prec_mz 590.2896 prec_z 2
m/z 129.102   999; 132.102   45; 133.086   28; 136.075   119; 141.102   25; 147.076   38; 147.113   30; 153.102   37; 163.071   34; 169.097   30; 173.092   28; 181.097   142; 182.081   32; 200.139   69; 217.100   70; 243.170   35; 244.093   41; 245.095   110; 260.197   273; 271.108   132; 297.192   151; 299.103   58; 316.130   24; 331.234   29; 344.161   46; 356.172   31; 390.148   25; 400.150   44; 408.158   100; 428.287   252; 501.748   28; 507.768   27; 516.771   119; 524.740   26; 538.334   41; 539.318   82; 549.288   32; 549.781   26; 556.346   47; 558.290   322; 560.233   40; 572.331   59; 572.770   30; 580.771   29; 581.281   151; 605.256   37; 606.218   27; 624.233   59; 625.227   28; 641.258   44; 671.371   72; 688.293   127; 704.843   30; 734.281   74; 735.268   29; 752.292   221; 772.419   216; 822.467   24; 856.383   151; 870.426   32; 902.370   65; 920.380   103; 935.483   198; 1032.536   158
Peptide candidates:
- M[+15.9949]PYTDQPAKL (confidence 99%)
Modifications: oxidation on M1
Molecular formula: C52H82N12O17S
Calculated mass: 1178.5642 Da
Precursor error: +0.4 ppm
Bonds covered: 9 of 9
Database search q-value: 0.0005
From protein: Integrin alpha-8 (ITGA8, P53708)
Residues whose order the peaks leave open: none
Assignments: 132.102 y_1; 136.075 imm Y; 141.102 int(PA-CO); 169.097 int(PA); 181.097 b_2-CH4SO; 200.139 int(AK); 217.100 a_2; 243.170 y_2-NH3; 244.093 int(DQ); 245.095 b_2; 260.197 y_2; 297.192 int(PAK); 331.234 y_3; 344.161 b_3-CH4SO; 390.148 b_3-H2O; 408.158 b_3; 428.287 y_4; 507.768 y_9-H2O(2+); 516.771 y_9(2+); 524.740 b_9(2+); 539.318 y_5-NH3; 556.346 y_5; 558.290 prec-CH4SO(2+); 560.233 b_5-CH4SO; 581.281 prec-H2O(2+); 605.256 int(PYTDQ); 606.218 b_5-H2O; 624.233 b_5; 671.371 y_6; 688.293 b_6-CH4SO; 734.281 b_6-H2O; 735.268 b_6-NH3; 752.292 b_6; 772.419 y_7; 856.383 b_8-CH4SO; 902.370 b_8-H2O; 920.380 b_8; 935.483 y_8; 1032.536 y_9

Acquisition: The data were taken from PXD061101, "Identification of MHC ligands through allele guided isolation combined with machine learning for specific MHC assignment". Material from Homo sapiens was analysed. Experimental condition: strain: LP-1; material: cell line MHC class I immunopeptides; extract: 35% acetonitrile C18 elution. No enzymatic digestion preceded the measurement of these peptides. Instrument: Q Exactive (fragmentation by HCD).